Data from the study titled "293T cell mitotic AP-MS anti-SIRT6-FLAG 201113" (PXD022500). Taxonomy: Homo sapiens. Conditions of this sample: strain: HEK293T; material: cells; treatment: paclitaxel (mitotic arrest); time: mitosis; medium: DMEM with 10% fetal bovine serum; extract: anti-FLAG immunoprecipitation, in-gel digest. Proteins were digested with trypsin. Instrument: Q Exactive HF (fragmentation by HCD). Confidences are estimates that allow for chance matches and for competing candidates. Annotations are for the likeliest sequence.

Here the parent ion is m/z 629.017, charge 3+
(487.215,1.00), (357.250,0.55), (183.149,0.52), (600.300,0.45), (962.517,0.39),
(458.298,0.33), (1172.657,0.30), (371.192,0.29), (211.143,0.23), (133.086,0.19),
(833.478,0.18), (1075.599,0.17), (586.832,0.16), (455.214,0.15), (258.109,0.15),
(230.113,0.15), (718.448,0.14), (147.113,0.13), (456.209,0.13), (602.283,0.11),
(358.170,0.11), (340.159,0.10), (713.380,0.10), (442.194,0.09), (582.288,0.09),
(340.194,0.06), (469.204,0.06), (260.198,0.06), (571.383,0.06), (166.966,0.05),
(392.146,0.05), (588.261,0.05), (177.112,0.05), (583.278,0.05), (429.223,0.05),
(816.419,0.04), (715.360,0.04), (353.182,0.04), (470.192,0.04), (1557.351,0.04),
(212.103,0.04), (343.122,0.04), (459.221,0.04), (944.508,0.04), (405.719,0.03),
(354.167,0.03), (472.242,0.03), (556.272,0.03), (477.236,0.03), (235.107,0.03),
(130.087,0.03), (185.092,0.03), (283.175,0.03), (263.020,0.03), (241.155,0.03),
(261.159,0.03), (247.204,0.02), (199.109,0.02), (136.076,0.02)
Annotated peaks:
  487.215 b4
  357.250 y3
  183.149 internal IP-CO
  600.300 b5
  962.517 y8
  458.298 y4
  1172.657 y10
  371.192 internal QEL
  211.143 internal IP
  833.478 y7
  1075.599 y9
  586.832 y10++
  455.214 internal PIED
  258.109 internal QE
  230.113 b2
  718.448 y6
  147.113 y1
  602.283 internal PIEDF
  358.170 b3
  340.159 b3-H2O
  713.380 b6
  582.288 b5-H2O
  469.204 b4-H2O
  260.198 y2
  571.383 y5
  392.146 internal EDF
  583.278 b5-NH3
  353.182 internal QEL-H2O
  470.192 b4-NH3
  212.103 b2-H2O
  459.221 a4
  944.508 y8-H2O
  472.242 internal TQEL
  477.236 internal DFIT
  130.087 y1-NH3
  261.159 internal FI
  199.109 internal TP
Ranking:
* [Carbamidomethyl]-ATQELIPIEDFITPLK - 65%
Measured neutral mass: 1884.029 Da